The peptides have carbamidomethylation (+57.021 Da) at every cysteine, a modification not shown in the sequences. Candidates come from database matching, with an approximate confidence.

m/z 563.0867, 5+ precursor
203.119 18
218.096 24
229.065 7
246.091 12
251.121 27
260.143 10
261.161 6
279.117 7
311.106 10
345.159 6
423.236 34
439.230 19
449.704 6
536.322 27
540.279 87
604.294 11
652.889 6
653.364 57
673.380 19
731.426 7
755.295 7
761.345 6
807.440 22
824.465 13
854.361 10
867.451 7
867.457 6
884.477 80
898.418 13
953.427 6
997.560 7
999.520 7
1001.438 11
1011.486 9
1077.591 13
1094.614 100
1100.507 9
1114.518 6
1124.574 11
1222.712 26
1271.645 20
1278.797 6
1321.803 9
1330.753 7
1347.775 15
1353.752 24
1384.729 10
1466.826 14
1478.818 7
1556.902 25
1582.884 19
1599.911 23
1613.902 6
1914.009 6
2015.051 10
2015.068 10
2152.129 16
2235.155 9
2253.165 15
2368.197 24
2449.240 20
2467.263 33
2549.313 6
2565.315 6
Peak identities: 203.119: y3-H2O^2, 218.096: a2, 229.065: b2-NH3, 246.091: b2, 260.143: MK internal, 261.161: FI internal, 345.159: b3, 423.236: y3, 449.704: b8^2, 536.322: y4, 540.279: y23^5, 673.380: y5, 867.451: y7-NH3, 884.477: y7, 898.418: b8, 997.560: y8, 999.520: y17-NH3^2, 1077.591: y9-NH3, 1094.614: y9, 1222.712: y10, 1353.752: y11, 1466.826: y12, 1613.902: y13, 1914.009: y16, 2015.051: y17, 2152.129: y18, 2235.155: y19-H2O, 2253.165: y19, 2368.197: y20, 2449.240: y21-H2O, 2467.263: y21, 2549.313: y22-NH3
Peptide candidates:
1. NMVVDTHTANDFIMKPLPNHLFTR [secure, 99%]
PTMs: none | Molecular formula: C125H195N35O35S2 | Stretches of unproven order: A9-D11, P18-N19, F22-R24

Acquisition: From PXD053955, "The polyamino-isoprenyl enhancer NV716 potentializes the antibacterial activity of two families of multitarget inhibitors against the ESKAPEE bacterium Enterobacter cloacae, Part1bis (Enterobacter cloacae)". Sampled organism(s): Enterobacter cloacae. Recorded for this sample: strain: ATCC 23355; material: cell lysate; extract: streptavidin enrichment of click-labelled proteins. Proteins were proteolysed with trypsin. Run on Q Exactive Plus. The peak lists were processed by MaxQuant, which moves fragments of known charge to their 1+ m/z.